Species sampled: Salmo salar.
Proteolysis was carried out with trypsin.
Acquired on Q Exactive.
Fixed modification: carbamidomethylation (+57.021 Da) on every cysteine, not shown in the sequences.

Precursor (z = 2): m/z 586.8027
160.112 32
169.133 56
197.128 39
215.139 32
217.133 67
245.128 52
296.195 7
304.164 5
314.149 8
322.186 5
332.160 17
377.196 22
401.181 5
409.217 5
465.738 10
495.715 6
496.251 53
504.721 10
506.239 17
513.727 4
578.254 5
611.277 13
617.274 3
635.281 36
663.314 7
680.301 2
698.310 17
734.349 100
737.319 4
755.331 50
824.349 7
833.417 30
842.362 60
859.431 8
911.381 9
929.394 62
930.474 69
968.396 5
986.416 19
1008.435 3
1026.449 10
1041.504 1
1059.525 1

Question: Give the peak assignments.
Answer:
a2 215.139
internal-PVV 296.195
y3 377.196
y8++ 465.738
y4 506.239
y5-H2O 617.274
y5 635.281
y6 734.349
y7 833.417
y8 930.474
y9-H2O 1041.504

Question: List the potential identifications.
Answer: IEPVVEEMRA
Confidence in the match: firm
Next best: n/a

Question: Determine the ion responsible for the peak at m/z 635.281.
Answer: m/z 635.281 represents y5, namely the last 5 residues (EEMRA), charge 1+.